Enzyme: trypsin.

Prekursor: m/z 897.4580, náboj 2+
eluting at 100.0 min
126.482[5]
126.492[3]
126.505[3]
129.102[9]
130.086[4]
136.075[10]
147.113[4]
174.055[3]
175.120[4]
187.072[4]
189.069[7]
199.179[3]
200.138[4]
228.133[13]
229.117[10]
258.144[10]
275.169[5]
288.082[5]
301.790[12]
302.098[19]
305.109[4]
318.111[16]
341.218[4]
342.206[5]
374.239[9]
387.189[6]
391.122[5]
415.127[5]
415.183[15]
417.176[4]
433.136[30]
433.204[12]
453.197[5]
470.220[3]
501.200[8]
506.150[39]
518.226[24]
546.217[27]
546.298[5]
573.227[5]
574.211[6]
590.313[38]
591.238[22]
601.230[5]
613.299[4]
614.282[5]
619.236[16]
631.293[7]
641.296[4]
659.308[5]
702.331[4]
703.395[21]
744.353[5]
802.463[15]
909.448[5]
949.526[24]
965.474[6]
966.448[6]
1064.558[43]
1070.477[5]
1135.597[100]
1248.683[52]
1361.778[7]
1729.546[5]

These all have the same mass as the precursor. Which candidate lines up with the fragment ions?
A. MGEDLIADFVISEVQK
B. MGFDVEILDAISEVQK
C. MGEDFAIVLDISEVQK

Choice A (MGEDLIADFVISEVQK).

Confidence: 0.99
Ions assigned: 129.102 (y_1-18), 130.086 (y_1-17), 147.113 (y_1), 187.072 (int(GE)), 189.069 (b_2), 200.138 (int(VQ-28)), 228.133 (int(VQ)), 229.117 (int(DL)), 258.144 (y_2-17), 275.169 (y_2), 302.098 (int(GED)), 318.111 (b_3), 374.239 (y_3), 415.127 (b_4-18), 415.183 (int(GEDL)), 433.136 (b_4), 433.204 (int(ADFV)), 518.226 (a_5), 546.217 (b_5), 590.313 (y_5), 641.296 (b_6-18), 659.308 (b_6), 703.395 (y_6), 802.463 (y_7), 949.526 (y_8), 1064.558 (y_9), 1135.597 (y_10), 1248.683 (y_11), 1361.778 (y_12)